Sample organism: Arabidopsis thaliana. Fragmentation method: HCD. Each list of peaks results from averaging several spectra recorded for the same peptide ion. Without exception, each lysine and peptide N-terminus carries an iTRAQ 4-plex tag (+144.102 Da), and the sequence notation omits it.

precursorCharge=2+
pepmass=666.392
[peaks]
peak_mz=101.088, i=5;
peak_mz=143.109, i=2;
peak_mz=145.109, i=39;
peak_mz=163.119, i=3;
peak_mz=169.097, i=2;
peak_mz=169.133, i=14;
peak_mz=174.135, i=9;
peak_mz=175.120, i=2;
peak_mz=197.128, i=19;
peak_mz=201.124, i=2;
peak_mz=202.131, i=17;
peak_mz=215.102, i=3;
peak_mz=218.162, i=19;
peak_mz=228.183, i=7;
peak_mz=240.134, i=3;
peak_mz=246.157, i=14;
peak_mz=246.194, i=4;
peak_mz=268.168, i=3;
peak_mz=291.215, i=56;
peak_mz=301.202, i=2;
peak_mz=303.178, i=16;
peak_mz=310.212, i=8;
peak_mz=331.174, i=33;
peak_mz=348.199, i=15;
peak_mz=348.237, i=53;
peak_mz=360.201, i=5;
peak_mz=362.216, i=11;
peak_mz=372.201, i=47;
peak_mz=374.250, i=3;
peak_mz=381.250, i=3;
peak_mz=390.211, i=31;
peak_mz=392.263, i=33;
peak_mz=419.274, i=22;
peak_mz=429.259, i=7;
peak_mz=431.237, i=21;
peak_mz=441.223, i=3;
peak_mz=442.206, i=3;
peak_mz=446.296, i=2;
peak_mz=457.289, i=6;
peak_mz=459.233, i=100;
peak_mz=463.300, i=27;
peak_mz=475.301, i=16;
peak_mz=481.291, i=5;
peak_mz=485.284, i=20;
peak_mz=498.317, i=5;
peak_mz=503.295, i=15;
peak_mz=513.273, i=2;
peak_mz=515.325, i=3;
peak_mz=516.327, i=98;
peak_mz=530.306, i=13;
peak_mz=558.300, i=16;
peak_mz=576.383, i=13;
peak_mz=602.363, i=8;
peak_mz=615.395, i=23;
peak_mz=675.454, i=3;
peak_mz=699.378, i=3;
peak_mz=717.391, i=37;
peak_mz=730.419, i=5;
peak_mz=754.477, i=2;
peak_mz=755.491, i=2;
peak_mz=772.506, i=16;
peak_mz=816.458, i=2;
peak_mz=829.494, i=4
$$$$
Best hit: TGSIVDVPAGK
Probability: 99%
Elemental formula: C53[13C]6H102N14[15N]2O18
Matched intensity: 60%
Protein's organism: Arabidopsis thaliana
Stretches of unproven order: none
Labelled peaks:
y1: 291.215
y2: 348.237
y3: 419.274
y4: 516.327
y5: 615.395
y6: 730.419
y7: 829.494
b1: 246.157
b2: 303.178
b3: 390.211
b4: 503.295
b5: 602.363
b6: 717.391
b7: 816.458
y4-H2O: 498.317
b3-H2O: 372.201
b4-H2O: 485.284
b6-H2O: 699.378
a1: 218.162
a3: 362.216
a4: 475.301
internal-PA: 169.097
internal-VP-CO: 169.133
internal-VP: 197.128
internal-SI: 201.124
internal-VD: 215.102
internal-VPA: 268.168
intact tag: 145.109